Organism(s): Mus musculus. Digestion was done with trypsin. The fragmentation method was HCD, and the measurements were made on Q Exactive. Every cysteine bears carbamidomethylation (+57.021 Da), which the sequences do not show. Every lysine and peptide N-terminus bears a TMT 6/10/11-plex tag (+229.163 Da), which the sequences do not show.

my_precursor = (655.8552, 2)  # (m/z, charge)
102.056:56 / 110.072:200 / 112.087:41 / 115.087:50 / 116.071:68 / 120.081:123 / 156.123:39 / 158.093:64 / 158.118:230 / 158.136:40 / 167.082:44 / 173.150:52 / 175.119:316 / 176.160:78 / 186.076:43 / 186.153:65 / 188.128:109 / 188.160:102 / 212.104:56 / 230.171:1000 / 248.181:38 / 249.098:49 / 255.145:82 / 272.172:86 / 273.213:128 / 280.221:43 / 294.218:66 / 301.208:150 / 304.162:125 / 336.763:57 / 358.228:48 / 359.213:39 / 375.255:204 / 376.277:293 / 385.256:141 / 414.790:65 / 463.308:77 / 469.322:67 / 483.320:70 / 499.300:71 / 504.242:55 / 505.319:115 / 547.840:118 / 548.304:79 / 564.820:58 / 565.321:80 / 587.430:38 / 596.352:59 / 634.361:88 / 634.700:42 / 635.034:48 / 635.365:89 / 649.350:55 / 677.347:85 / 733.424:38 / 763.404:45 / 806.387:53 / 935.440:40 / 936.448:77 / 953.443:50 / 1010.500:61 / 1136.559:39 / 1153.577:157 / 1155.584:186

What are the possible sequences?
AGW(kyn)EEEK (strong, 90%)

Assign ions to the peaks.
E immonium = 102.056 | tag ion = 230.171 | a1+ = 273.213 | b1+ = 301.208 | b2+ = 358.228 | y1+ = 376.277 | y2+ = 505.319 | b3+ = 548.304 | y3+ = 634.361 | a4+ = 649.350 | b4+ = 677.347 | y4+ = 763.404 | b5+ = 806.387 | b6+ = 935.440 | y5-NH3+ = 936.448 | y6+ = 1010.500

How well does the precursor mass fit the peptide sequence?
Against the calculated m/z of 655.8533, the error is +3.0 ppm.

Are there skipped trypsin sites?
No missed sites.